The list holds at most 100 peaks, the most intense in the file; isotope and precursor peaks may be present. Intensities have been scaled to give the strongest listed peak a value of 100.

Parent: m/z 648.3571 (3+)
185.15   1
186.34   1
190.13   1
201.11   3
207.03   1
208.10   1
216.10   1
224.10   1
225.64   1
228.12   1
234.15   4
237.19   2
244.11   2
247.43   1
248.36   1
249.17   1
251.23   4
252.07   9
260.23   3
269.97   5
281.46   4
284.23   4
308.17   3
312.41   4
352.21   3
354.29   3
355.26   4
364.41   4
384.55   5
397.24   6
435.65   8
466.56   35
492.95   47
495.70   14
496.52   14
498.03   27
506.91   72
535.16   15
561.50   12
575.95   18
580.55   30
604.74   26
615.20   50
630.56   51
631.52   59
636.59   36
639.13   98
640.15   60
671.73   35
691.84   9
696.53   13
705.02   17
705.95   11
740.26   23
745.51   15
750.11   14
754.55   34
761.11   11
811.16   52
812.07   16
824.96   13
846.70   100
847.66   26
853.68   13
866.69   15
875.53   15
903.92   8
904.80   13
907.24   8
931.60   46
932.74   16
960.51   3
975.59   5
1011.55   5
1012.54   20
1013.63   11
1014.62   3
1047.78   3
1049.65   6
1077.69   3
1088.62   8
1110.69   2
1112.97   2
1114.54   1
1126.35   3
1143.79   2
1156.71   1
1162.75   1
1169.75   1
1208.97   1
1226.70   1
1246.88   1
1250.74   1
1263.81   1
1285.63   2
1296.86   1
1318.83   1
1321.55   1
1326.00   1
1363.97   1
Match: GPR(+10)PNQGTGHPGELVLAPK(+8) - 0.99
PTMs: a heavy SILAC label on R3 and a heavy SILAC label on K19
Monoisotopic mass: 1942.0504 Da
Mass error: -0.5 ppm
Share of listed intensity explained: 37%
Backbone bonds with an ion: 6 of 18
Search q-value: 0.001
Source protein: Filamin-A-interacting protein 1 (Filip1, Q9CS72)
Organism: Mus musculus
Residues the ladder does not order: G1-G9, P11-L14, P18-K19
Fragment annotation:
846.70: b17²⁺
506.91: b10²⁺
811.16: b16²⁺
630.56: y6-H2O
931.60: y9
466.56: y9²⁺
754.55: b15²⁺
1012.54: b10
705.02: b14²⁺
932.74: y9 13C
745.51: b15-H2O²⁺
875.53: b9
535.16: y10²⁺ or y5
1013.63: b10 13C
252.07: y2
234.15: y2-H2O

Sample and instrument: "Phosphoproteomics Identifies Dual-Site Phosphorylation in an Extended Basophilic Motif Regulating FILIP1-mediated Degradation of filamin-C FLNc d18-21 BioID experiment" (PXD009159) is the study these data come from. The sample was prepared from Mus musculus. The study asks which proteins lie close to the filamin-C (FLNc) Ig-like domains 18-21, including its unique insert, in contracting mouse myotubes, using quantitative BioID. SILAC-labelled C2 myotubes expressing BirA* alone, BirA*-FLNc d18-21 with biotin, or BirA*-FLNc d18-21 without biotin were mixed 1:1:1 before streptavidin pull-down. Sample conditions: strain: C2; material: myotubes; treatment: electrical pulse stimulation 4 h; time: differentiation day 4; extract: streptavidin pull-down of biotinylated proteins; mixed conditions: BirA* control, BirA*-FLNc d18-21 with biotin, BirA*-FLNc d18-21 without biotin. The protease used was trypsin. Spectra from LTQ Orbitrap Elite. Fragment m/z values are accurate only to about 0.5.